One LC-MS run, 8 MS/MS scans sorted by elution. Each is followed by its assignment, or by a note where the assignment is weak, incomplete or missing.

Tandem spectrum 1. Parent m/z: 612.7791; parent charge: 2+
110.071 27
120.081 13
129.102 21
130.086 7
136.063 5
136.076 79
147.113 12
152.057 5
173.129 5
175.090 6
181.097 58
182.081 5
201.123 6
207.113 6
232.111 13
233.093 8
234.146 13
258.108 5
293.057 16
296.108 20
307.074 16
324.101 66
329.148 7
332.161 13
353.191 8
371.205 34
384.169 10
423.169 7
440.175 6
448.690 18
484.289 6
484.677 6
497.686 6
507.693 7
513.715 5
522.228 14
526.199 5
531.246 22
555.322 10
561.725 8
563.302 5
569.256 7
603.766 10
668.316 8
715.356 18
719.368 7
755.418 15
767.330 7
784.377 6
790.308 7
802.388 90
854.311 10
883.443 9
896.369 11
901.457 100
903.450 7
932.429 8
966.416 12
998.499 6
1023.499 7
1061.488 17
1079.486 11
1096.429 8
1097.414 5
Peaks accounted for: nothing assigned
Likeliest peptide: no reliable match

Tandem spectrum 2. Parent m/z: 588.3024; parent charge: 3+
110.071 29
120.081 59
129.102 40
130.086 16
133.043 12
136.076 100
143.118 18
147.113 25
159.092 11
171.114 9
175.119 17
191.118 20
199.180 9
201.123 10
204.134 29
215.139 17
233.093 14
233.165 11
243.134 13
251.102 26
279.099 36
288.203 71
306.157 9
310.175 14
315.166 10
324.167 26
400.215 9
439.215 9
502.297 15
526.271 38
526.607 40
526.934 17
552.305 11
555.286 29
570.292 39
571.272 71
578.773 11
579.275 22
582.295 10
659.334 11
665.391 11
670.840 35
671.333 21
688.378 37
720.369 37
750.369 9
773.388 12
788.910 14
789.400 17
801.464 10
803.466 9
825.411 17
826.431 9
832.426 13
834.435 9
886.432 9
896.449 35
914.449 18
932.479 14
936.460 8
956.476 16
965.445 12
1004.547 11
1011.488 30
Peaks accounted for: nothing assigned
Likeliest peptide: no peptide assigned

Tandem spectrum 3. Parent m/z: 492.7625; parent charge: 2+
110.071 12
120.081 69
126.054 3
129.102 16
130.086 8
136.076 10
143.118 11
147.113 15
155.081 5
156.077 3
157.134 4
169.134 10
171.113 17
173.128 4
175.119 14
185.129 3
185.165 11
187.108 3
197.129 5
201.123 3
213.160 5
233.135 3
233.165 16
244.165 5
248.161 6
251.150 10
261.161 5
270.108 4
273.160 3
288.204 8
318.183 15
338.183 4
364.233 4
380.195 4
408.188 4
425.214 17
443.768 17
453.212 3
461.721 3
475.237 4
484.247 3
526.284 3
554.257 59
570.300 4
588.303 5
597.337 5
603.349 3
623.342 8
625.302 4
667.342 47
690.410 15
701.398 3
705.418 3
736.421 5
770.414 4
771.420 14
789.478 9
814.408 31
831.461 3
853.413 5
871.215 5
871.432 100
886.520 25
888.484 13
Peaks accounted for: nothing assigned
Likeliest peptide: not identified

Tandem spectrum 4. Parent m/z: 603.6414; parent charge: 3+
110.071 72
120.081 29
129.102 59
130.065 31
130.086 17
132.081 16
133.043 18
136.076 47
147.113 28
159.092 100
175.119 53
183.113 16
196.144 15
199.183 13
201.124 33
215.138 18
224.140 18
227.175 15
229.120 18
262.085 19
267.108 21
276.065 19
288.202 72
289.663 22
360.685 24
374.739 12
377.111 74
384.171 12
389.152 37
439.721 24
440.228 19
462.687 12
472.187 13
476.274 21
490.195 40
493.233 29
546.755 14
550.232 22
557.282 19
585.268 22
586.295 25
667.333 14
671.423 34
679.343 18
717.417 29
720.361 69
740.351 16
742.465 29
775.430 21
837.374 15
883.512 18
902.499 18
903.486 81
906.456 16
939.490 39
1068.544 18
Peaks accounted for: nothing assigned
Likeliest peptide: no peptide assigned

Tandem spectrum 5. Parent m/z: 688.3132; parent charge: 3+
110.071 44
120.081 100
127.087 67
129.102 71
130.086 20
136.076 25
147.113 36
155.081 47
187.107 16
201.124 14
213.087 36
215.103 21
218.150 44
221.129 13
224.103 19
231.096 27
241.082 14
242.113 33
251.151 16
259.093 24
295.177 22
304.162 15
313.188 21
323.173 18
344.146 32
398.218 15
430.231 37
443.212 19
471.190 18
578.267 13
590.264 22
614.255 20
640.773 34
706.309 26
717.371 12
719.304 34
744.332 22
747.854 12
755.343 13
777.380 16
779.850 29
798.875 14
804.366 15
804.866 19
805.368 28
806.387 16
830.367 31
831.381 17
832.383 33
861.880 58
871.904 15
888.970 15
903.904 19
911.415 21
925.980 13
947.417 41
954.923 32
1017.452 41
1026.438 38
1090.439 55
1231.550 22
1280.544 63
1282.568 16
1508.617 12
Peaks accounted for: nothing assigned
Likeliest peptide: no confident match

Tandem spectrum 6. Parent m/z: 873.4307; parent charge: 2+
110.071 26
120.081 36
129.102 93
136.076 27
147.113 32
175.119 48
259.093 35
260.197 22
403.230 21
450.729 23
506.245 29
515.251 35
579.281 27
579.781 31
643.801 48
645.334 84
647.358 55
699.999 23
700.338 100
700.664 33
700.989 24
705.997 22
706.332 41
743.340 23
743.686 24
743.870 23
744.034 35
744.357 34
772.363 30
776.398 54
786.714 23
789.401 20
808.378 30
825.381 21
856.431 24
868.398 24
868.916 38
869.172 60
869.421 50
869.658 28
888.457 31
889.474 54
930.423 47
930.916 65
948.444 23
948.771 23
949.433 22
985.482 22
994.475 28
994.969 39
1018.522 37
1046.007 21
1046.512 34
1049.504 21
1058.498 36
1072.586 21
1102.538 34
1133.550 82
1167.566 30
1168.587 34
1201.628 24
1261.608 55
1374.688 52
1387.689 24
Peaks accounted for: nothing assigned
Likeliest peptide: not identified

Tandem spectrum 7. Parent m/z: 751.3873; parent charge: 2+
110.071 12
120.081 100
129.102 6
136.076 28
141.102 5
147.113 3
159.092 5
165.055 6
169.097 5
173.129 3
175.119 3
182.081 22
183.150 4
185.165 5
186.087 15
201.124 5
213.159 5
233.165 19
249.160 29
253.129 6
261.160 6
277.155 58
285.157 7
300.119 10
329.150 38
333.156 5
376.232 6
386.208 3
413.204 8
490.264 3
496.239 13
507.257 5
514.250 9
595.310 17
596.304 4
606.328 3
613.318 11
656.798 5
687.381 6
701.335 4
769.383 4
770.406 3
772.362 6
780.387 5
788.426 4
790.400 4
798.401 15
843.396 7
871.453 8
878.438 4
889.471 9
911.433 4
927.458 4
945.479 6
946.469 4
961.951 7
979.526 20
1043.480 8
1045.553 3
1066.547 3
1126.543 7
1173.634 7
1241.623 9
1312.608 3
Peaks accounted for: nothing assigned
Likeliest peptide: no confident match

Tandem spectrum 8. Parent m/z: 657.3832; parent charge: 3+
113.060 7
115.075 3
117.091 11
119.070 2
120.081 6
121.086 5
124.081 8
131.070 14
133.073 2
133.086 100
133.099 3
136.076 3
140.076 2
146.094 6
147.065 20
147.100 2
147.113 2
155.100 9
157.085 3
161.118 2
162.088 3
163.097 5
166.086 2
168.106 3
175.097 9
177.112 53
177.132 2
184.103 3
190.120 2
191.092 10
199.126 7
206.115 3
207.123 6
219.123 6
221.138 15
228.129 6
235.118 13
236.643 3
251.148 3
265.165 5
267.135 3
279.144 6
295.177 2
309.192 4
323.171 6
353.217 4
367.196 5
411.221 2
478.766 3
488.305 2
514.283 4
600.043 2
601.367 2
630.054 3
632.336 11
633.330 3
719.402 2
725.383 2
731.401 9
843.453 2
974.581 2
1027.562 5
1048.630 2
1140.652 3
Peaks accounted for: 632.336: y6 | 731.401: y7 +V | 843.453: b7 | 1027.562: b9 +IA | 1140.652: b10 +L | 136.076: imm Y
Likeliest peptide: VPIPC[+57.0215]YLIALVVGALESR - about even

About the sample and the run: The sample was prepared from Mus musculus. The study asks how loss of TNFα in muscle affects myoblast differentiation and which proteins in the TNFα pathway change. Primary myoblasts from floxed control and TNFα conditional knockout mice were differentiated for 2 days, and their nuclear and cytoplasmic proteins were profiled separately. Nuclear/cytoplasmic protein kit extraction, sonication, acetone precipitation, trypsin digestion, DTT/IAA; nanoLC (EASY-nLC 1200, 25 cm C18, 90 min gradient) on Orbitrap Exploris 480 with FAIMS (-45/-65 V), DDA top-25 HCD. Experimental condition: material: primary myoblasts; genotype: floxed control (Tnf flox); time: 2 days differentiation; extract: cytoplasmic protein fraction. Digestion protease: trypsin. MS2 spectra: HCD, acquired on Orbitrap Exploris 480.